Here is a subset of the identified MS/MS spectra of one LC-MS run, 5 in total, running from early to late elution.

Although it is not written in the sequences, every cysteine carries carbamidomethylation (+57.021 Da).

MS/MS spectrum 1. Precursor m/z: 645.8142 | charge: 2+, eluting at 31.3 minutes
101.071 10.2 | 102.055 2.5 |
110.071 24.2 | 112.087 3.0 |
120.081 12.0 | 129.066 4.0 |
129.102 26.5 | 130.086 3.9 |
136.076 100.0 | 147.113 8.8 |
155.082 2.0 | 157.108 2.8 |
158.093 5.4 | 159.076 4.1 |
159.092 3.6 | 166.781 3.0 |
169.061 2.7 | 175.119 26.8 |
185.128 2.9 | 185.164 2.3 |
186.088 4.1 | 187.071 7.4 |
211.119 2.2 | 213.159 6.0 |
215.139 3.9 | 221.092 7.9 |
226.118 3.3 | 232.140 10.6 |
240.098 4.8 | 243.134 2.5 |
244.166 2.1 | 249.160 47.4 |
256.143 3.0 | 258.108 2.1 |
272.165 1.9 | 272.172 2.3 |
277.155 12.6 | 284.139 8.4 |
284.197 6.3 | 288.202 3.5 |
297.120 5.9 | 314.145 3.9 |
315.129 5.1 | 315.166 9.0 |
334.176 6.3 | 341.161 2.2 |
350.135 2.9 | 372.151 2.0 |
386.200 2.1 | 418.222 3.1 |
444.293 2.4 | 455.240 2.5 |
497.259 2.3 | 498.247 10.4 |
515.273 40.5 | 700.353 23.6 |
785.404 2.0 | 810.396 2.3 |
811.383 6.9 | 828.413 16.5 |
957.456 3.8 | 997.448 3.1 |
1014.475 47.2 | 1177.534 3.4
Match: LYGEQGQPWGR
How sure: high
Chemical formula: C58H83N17O17; Precursor mass error: -1.1 ppm; Backbone bonds with an ion: 9 of 10; Protein's organism: Homo sapiens; Measured neutral mass: 1289.614 Da
Annotated peaks: imm(Q) = 101.071, imm(E) = 102.055, imm(R-NH3) = 112.087, imm(Y) = 136.076, y1-H2O = 157.108, y1-NH3 = 158.093, int. GE-CO = 159.076, imm(W) = 159.092, int. GE-H2O = 169.061, y1 = 175.119, int. QG = 186.088, int. GE = 187.071, int. YG = 221.092, int. QP = 226.118, y2 = 232.140, int. EQ-H2O = 240.098, a2 = 249.160, int. PW-CO = 256.143, int. EQ = 258.108, b2 = 277.155, int. PW = 284.139, int. GEQ-H2O = 297.120, int. QGQ = 314.145, int. GEQ = 315.129, b3 = 334.176, int. PWG = 341.161, int. YGE = 350.135, int. GEQG = 372.151, y3 = 418.222, y4-H2O = 497.259, y4-NH3 = 498.247, y4 = 515.273, y6 = 700.353, y7-NH3 = 811.383, y7 = 828.413, y8 = 957.456, y9-NH3 = 997.448, y9 = 1014.475, y10 = 1177.534

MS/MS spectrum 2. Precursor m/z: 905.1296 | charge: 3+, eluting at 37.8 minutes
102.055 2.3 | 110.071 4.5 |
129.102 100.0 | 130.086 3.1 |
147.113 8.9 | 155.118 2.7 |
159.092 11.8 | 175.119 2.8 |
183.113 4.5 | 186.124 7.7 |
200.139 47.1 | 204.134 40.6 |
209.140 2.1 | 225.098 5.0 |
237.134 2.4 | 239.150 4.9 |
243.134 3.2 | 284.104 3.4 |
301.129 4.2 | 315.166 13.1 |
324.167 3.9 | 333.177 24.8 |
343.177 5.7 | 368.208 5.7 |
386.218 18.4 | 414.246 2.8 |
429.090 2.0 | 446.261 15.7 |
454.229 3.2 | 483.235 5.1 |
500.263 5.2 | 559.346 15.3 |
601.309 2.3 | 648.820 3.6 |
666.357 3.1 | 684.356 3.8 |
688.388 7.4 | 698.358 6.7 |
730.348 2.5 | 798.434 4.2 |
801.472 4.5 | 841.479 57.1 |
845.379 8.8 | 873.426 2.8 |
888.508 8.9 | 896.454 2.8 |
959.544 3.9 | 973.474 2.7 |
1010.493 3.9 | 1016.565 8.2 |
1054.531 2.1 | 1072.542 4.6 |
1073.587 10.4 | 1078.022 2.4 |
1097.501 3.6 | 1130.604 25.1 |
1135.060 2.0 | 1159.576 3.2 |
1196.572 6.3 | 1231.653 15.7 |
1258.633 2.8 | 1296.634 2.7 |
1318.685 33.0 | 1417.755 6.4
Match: AKWNTEDKVSHVSTGGGASLELLEGK
How sure: high
Chemical formula: C117H189N33O41; Precursor mass error: -1.8 ppm; Backbone bonds with an ion: 24 of 25; Measured neutral mass: 2712.367 Da
Annotated peaks: imm(E) = 102.055, imm(H) = 110.071, y1-H2O = 129.102, y1-NH3 = 130.086, y1 = 147.113, imm(W) = 159.092, b2-NH3 = 183.113, y2-H2O = 186.124, b2 = 200.139, y2 = 204.134, int. HV-CO = 209.140, int. SH = 225.098, int. HV = 237.134, int. LE = 243.134, int. WN = 301.129, y3-H2O = 315.166, int. VSH = 324.167, y3 = 333.177, b3-H2O = 368.208, b3 = 386.218, y4 = 446.261, b4-NH3 = 483.235, b4 = 500.263, y5 = 559.346, b5 = 601.309, b11 2+ = 648.820, y6 = 688.388, b12 2+ = 698.358, b6 = 730.348, y7 = 801.472, b7 = 845.379, y8 = 888.508, y9 = 959.544, b8 = 973.474, y10 = 1016.565, b9-H2O = 1054.531, b9 = 1072.542, y11 = 1073.587, b21 2+ = 1078.022, y12 = 1130.604, b10 = 1159.576, y13 = 1231.653, b11 = 1296.634, y14 = 1318.685, y15 = 1417.755

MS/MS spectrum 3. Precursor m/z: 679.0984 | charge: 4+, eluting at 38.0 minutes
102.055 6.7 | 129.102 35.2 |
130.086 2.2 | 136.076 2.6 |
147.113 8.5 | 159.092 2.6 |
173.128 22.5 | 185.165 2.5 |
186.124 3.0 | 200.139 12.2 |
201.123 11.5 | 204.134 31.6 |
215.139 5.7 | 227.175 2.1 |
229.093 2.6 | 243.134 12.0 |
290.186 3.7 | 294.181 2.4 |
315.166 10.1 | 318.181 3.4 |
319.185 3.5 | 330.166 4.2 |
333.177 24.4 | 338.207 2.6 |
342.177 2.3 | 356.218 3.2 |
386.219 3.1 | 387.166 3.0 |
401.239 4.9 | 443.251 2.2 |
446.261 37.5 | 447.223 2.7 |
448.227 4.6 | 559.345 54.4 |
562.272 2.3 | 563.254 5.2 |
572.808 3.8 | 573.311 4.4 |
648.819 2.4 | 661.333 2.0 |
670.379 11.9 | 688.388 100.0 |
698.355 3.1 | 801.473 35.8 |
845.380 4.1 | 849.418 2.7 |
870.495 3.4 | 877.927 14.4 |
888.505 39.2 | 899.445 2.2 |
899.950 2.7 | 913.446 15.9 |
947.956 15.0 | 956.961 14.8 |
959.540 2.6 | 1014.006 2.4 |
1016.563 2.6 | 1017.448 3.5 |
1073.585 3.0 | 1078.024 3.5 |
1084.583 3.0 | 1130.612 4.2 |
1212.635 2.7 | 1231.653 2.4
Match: AKWNTEDKVSHVSTGGGASLELLEGK
How sure: high
Chemical formula: C117H189N33O41; Precursor mass error: -2.7 ppm; Backbone bonds with an ion: 18 of 25; Measured neutral mass: 2712.364 Da
Annotated peaks: imm(E) = 102.055, y1-H2O = 129.102, y1-NH3 = 130.086, y1 = 147.113, imm(W) = 159.092, int. SL-CO = 173.128, y2-H2O = 186.124, b2 = 200.139, int. SL = 201.123, y2 = 204.134, int. LE-CO = 215.139, int. LL = 227.175, int. LE = 243.134, y3-H2O = 315.166, int. SLE = 330.166, y3 = 333.177, int. LEL-H2O = 338.207, int. LEL = 356.218, b3 = 386.219, y7 2+ = 401.239, int. SLEL = 443.251, y4 = 446.261, y5 = 559.345, b11 2+ = 648.819, y6-H2O = 670.379, y6 = 688.388, b12 2+ = 698.355, y7 = 801.473, b7 = 845.380, b16 2+ = 849.418, y8-H2O = 870.495, b17 2+ = 877.927, y8 = 888.505, b18 2+ = 913.446, b19-H2O 2+ = 947.956, b19 2+ = 956.961, y9 = 959.540, y10 = 1016.563, y11 = 1073.585, b21 2+ = 1078.024, y12 = 1130.612, y13 = 1231.653

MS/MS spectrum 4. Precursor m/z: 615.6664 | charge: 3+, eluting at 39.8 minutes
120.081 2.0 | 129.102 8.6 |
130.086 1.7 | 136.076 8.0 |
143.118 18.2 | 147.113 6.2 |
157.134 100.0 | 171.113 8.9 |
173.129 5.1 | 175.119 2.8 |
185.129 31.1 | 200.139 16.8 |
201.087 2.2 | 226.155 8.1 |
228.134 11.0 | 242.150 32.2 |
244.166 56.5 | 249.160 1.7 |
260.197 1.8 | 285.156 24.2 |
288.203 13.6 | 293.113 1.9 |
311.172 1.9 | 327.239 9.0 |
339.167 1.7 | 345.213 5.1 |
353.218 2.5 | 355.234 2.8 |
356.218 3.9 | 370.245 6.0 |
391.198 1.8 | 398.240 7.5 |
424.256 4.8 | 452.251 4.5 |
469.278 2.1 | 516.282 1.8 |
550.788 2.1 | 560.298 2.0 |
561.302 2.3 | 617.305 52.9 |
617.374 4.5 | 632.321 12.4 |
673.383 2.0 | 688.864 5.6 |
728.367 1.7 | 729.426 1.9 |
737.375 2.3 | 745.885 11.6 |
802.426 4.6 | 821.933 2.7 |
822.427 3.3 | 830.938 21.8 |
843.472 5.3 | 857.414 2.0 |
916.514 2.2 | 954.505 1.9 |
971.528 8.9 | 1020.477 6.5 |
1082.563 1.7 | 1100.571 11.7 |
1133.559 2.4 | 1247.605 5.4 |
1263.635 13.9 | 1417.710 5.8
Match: ALGLNIYEQNDRLTPK
How sure: high
Chemical formula: C81H133N23O26; Precursor mass error: -1.0 ppm; Backbone bonds with an ion: 12 of 15; Protein's organism: Homo sapiens; Measured neutral mass: 1843.977 Da
Annotated peaks: y1-H2O = 129.102, y1-NH3 = 130.086, imm(Y) = 136.076, int. LG-CO = 143.118, y1 = 147.113, a2 = 157.134, int. LG = 171.113, b2 = 185.129, int. LN-CO = 200.139, y2-H2O = 226.155, int. LN = 228.134, b3 = 242.150, y2 = 244.166, int. GLN = 285.156, int. YE = 293.113, a4 = 327.239, y3 = 345.213, b4 = 355.234, int. NIY = 391.198, int. LGLN = 398.240, b5-NH3 = 452.251, b5 = 469.278, y9 2+ = 550.788, y10 2+ = 632.321, y11 2+ = 688.864, y6 = 729.426, y12-NH3 2+ = 737.375, y12 2+ = 745.885, y13 2+ = 802.426, y14-H2O 2+ = 821.933, y14-NH3 2+ = 822.427, y14 2+ = 830.938, y7 = 843.472, y8-NH3 = 954.505, y8 = 971.528, y9-H2O = 1082.563, y9 = 1100.571, y10 = 1263.635

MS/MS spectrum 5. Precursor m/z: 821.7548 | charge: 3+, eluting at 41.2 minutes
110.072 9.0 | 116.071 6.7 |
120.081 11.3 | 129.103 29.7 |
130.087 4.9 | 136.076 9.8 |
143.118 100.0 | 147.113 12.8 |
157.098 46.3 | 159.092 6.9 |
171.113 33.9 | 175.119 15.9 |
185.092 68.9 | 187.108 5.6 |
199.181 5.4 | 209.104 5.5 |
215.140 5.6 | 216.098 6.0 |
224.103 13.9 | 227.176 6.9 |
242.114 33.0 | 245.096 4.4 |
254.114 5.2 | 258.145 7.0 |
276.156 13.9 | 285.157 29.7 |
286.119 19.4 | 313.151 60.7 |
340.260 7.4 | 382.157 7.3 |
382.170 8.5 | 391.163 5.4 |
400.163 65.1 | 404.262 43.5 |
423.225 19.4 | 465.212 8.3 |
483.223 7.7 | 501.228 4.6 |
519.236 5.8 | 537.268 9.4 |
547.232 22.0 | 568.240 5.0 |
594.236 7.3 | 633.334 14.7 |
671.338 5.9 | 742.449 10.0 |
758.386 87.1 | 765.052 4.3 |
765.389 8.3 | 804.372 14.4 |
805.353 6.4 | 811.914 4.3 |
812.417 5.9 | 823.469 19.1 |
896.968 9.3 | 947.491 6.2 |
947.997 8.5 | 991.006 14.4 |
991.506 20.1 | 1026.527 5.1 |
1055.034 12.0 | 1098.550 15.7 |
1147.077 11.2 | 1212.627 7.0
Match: AVPSGASTGIYEALELRDNDKTR
How sure: high
Chemical formula: C104H171N31O38; Precursor mass error: +1.0 ppm; Backbone bonds with an ion: 11 of 22; Protein's organism: Homo sapiens; Measured neutral mass: 2462.243 Da
Annotated peaks: imm(Y) = 136.076, a2 = 143.118, b2 = 171.113, y1 = 175.119, int. SGA = 216.098, int. PSG-H2O = 224.103, int. PSG = 242.114, int. PSGA = 313.151, y3 = 404.262, int. PSGAST = 501.228, y5 = 633.334, b8 = 671.338, y21 3+ = 765.052, y21 3+ 13C = 765.389, y13 2+ = 811.914, y13 2+ 13C = 812.417, y15 2+ = 896.968, y16 2+ = 947.491, y16 2+ 13C = 947.997, y17 2+ = 991.006, y17 2+ 13C = 991.506, y18 2+ = 1026.527, y19 2+ = 1055.034, y20 2+ = 1098.550, y21 2+ = 1147.077

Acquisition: The sample originates from Homo sapiens. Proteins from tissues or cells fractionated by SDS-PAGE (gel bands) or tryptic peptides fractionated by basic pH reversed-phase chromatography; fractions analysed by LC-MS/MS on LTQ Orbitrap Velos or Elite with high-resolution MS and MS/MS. Conditions of this sample: clinical group: histologically normal; time: adult; material: B cells; extract: basic reversed-phase peptide fractionation; method: basic reversed-phase fractionation, LTQ Orbitrap Velos; fraction: 26. Acquired with HCD fragmentation.